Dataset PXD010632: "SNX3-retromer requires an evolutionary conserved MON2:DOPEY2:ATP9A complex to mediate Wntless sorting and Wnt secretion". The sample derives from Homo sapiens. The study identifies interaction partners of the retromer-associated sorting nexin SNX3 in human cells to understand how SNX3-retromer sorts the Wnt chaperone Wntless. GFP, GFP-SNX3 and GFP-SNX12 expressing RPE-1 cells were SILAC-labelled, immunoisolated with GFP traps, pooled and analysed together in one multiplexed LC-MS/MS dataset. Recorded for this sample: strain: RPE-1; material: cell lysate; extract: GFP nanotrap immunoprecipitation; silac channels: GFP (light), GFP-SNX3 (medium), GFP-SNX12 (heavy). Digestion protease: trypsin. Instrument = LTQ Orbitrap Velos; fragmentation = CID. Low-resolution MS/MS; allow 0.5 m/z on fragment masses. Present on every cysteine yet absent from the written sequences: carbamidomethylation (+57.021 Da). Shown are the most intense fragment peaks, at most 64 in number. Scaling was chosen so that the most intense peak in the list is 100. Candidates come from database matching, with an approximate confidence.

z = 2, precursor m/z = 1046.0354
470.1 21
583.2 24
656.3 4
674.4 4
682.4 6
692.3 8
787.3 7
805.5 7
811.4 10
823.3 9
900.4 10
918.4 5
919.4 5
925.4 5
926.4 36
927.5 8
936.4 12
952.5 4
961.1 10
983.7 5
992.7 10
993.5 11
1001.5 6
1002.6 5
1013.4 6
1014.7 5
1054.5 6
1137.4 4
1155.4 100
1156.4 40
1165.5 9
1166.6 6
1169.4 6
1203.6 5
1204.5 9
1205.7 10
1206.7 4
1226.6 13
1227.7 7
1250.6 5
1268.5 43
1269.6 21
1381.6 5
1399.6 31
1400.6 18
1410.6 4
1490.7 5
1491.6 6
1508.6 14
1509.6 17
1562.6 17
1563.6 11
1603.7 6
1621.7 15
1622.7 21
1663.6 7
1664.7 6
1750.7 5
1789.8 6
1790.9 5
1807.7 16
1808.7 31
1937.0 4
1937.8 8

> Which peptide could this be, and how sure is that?
AVIGSTYMLTQDEVLWEK[Label:13C(6)15N(2)]
Posterior probability: 0.99
Runners-up: -

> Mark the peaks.
470.1 y3 | 583.2 y4 | 674.4 b7-H2O | 682.4 y5 | 692.3 b7 | 811.4 y6 | 823.3 b8 | 918.4 b9-H2O | 926.4 y7 | 927.5 y7 M+1 | 936.4 b9 | 961.1 y16++ | 1001.5 y17-H2O++ | 1054.5 y8 | 1155.4 y9 | 1156.4 y9 M+1 | 1165.5 b11 | 1166.6 b11 M+1 | 1250.6 y10-H2O | 1268.5 y10 | 1269.6 y10 M+1 | 1399.6 y11 | 1400.6 y11 M+1 | 1490.7 b14-H2O | 1491.6 b14-NH3 | 1508.6 b14 | 1562.6 y12 | 1563.6 y12 M+1 | 1603.7 b15-H2O | 1621.7 b15 | 1663.6 y13 | 1664.7 y13 M+1 | 1750.7 y14 | 1807.7 y15 or b16 | 1937.0 b17

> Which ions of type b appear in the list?
b7, b8, b9, b11, b14, b15 and b17.

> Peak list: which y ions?
y3, y4, y5, y6, y7, y8, y9, y10, y11, y12, y13, y14 and y16.

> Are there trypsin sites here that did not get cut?
No site was missed.

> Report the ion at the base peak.
m/z 1155.4 is labelled y9, which refers to the last 9 residues (TQDEVLWEK), charge 1+.